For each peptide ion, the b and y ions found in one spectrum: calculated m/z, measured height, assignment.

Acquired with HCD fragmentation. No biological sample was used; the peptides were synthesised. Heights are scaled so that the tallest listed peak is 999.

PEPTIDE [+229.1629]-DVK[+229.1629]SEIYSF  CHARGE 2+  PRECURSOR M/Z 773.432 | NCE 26
166.086 20 y1
253.118 50 y2
345.197 100 b1
416.182 30 y3
444.266 30 b2
444.781 40 b4++
509.303 430 b5++
565.845 669 b6++
647.376 999 b7++
690.892 659 b8++
801.523 30 b3
1017.598 50 b5
1102.598 40 y7
1130.682 70 b6
1201.667 70 y8
1293.745 20 b7

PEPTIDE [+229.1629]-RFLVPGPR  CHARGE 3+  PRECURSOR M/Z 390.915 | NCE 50
175.119 480 y1
193.639 999 b1++
213.627 20 y4++
267.173 190 b2++
272.172 130 y2
323.716 110 b3++
329.193 250 y3
373.250 20 b4++
386.271 250 b1
421.776 10 b5++
426.246 410 y4
525.314 40 y5
533.340 80 b2
638.398 20 y6
646.424 80 b3
745.492 20 b4
785.467 10 y7

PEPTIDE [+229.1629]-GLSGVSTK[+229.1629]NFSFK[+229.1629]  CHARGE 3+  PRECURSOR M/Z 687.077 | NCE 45
287.192 999 b1
376.276 909 y1
400.276 559 b2
487.308 400 b3
523.344 380 y2
544.329 779 b4
594.871 90 b8++
610.376 460 y3
614.876 40 y6++
643.398 500 b5
651.893 140 b9++
665.400 30 y7++
725.427 70 b10++
730.430 370 b6
757.445 300 y4
758.450 160 y9++
768.943 40 b11++
786.961 30 y10++
831.477 220 b7
842.477 40 b12++
871.488 290 y5

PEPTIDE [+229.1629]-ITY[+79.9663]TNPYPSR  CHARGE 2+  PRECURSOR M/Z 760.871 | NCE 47
175.119 999 y1
262.151 90 y2
343.254 789 b1
359.204 819 y3
444.302 589 b2
522.267 120 y4
619.320 529 y5
687.332 230 b3
733.363 100 y6
788.379 130 b4
834.410 70 y7
902.422 559 b5
999.475 30 b6

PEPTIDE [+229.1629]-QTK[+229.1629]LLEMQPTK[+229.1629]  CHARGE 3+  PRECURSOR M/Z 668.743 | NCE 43
287.692 40 y3++
358.229 310 b1
376.276 579 y1
408.771 440 b3++
459.276 120 b2
465.313 480 b4++
477.323 340 y2
521.855 410 b5++
574.376 999 y3
586.376 769 b6++
651.896 150 b7++
702.435 110 y4
715.926 70 b8++
814.976 10 b10++
816.534 110 b3
823.999 20 y10++
833.475 70 y5
929.618 80 b4
962.518 50 y6
1042.703 60 b5
1075.602 30 y7
1171.745 80 b6